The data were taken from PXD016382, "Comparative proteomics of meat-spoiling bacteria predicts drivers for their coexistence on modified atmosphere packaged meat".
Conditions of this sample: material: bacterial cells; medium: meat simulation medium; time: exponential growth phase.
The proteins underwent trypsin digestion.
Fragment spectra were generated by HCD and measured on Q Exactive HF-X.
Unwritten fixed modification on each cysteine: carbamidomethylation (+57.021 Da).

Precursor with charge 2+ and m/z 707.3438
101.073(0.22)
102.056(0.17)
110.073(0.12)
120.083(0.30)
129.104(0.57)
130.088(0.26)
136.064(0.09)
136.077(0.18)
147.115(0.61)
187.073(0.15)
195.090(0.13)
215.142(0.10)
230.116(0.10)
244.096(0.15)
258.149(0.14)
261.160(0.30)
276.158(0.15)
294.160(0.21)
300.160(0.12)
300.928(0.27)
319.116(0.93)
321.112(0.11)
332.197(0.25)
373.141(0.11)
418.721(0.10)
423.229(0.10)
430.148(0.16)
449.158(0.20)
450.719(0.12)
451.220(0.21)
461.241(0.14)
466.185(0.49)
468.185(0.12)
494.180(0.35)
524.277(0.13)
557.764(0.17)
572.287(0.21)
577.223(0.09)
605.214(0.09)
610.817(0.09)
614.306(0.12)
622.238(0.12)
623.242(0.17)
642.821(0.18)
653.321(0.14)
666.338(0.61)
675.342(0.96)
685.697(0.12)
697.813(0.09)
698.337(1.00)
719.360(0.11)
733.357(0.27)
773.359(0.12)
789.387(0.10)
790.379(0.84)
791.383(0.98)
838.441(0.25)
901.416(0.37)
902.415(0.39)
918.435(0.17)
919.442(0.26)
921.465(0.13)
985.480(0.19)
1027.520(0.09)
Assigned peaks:
102.06,a1
120.08,imm(F)
129.10,y1-H2O
130.09,y1-NH3
147.12,y1
187.07,b2
258.15,y2-H2O
276.16,y2
300.16,b3
423.23,y3
524.28,y4
557.76,y9++
610.82,y11-CH4SO++
614.31,y10++
642.82,y11++
653.32,y5
675.34,prec-CH4SO++
698.34,prec-H2O++
838.44,y7
985.48,y8
Shortlist:
1. EGLEM[Oxidation]GKETFEK (very high)
Mass error: +16.8 ppm
Bond coverage: 10 of 11
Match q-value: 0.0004
Protein match: Penicillin-binding protein (CKN69_01585, A0A7Z8D0D1)
Position in protein: 492-503
Neutral mass: 1412.673 Da
Order taken from the database: G6-K7